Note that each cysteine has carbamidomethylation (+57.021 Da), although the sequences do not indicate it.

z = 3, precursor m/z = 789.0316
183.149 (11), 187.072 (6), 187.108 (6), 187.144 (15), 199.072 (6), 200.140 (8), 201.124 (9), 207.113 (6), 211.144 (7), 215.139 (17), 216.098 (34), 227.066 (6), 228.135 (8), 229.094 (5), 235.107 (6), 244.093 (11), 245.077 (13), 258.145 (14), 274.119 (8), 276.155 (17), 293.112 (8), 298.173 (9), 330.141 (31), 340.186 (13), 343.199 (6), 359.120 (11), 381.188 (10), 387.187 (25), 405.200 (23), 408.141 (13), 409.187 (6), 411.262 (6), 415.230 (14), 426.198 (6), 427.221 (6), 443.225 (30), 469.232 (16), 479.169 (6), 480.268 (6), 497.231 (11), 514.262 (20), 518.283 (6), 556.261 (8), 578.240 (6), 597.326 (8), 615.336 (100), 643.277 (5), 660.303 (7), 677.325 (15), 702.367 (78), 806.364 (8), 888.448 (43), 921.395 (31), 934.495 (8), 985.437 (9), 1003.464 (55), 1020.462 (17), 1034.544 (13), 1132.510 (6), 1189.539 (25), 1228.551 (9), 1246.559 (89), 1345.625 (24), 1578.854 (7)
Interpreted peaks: 276.155 (y2) | 405.200 (y3) | 518.283 (y4) | 615.336 (y5) | 702.367 (y6) | 888.448 (y7) | 1003.464 (y8) | 1132.510 (y9) | 1189.539 (y10) | 1246.559 (y11) | 1345.625 (y12) | 216.098 (b2) | 330.141 (b3) | 443.225 (b4) | 514.262 (b5) | 677.325 (b6) | 806.364 (b7) | 921.395 (b8) | 1020.462 (b9) | 258.145 (y2-H2O) | 387.187 (y3-H2O) | 597.326 (y5-H2O) | 1228.551 (y11-H2O) | 199.072 (b2-NH3) | 426.198 (b4-NH3) | 497.231 (b5-NH3) | 660.303 (b6-NH3) | 415.230 (a4) | 183.149 (internal PI-CO) | 187.072 (internal GE) | 200.140 (internal NI-CO) | 207.113 (internal AY-CO) | 211.144 (internal PI) | 227.066 (internal ED-H2O) | 228.135 (internal NI) | 229.094 (internal NN) | 235.107 (internal AY) | 244.093 (internal GGE) | 245.077 (internal ED) | 274.119 (internal WS) | 293.112 (internal YE) | 340.186 (internal PIE) | 359.120 (internal GGED) | 408.141 (internal YED) | 427.221 (internal SPIE) | 469.232 (internal PIEE)
Best candidate: TNNIAYEDVVGGEDWSPIEEK
Match probability: 99%
Other candidates: none close
Elemental formula: C103H153N25O39
Theoretical neutral mass: 2364.0758 Da
Precursor mass error: -1.2 ppm
Matched intensity: 86%
Backbone bonds with an ion: 18 of 20
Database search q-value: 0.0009
Organism: Mus musculus
Measured neutral mass: 2364.073 Da
Residues whose order the peaks leave open: T1-N2, E20-K21

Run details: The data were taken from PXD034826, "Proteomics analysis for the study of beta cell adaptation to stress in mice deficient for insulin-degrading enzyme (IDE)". Taxon: Mus musculus. Proteolysis was carried out with trypsin. Spectrometer: timsTOF. Where isotope peaks gave a fragment's charge, it was converted to its singly charged m/z.